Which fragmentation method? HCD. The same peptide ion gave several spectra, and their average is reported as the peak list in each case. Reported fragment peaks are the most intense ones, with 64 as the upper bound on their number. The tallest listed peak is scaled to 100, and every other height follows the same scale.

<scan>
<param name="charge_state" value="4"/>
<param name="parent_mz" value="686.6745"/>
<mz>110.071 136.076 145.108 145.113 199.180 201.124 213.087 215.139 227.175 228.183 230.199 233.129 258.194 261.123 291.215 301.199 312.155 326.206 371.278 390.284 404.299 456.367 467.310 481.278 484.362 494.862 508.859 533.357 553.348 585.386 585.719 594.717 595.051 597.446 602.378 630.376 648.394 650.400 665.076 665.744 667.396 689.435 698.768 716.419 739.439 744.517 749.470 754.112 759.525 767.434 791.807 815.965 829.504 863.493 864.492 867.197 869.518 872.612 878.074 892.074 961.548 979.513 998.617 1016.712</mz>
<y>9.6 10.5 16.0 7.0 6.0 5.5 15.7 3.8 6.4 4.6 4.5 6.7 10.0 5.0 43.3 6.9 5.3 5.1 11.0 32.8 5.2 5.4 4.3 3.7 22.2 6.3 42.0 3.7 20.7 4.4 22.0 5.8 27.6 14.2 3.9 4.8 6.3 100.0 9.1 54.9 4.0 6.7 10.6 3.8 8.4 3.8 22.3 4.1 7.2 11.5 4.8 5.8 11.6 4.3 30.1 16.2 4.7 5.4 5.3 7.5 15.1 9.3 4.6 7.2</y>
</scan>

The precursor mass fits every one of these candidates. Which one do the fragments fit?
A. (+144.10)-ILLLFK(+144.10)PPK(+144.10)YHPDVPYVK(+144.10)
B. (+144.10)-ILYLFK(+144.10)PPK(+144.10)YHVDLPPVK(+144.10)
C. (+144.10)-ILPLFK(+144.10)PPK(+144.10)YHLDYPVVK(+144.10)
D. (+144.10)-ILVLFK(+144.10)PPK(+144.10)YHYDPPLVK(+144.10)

It is A, (+144.10)-ILLLFK(+144.10)PPK(+144.10)YHPDVPYVK(+144.10).

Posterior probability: 99%
Explained peaks: 650.400 y_4; 665.744 b_13 3+; 291.215 y_1; 508.859 b_6 2+; 390.284 y_2; 864.492 y_6; 595.051 b_11 3+; 749.470 y_5; 484.362 b_3; 553.348 y_3; 145.108 whole tag; 213.087 int PD; 961.548 y_7; 597.446 b_4; 829.504 y_17 3+; 767.434 y_10 2+; 371.278 b_2; 698.768 b_14 3+; 136.076 immonium Y; 258.194 b_1; 110.071 immonium H; 892.074 b_11 2+; 1016.712 b_6; 233.129 int PY-CO; 227.175 int LL; 199.180 int LL-CO; 815.965 y_11 2+; 456.367 a_3; 312.155 int PDV; 261.123 int PY; 630.376 int PPK(+144.10)Y; 791.807 y_16 3+; 230.199 a_1; 467.310 int K(+144.10)PP; 754.112 y_15 3+; 667.396 y_13 3+; 716.419 y_14 3+; 744.517 b_5; 481.278 y_7 2+; 533.357 int LFK(+144.10)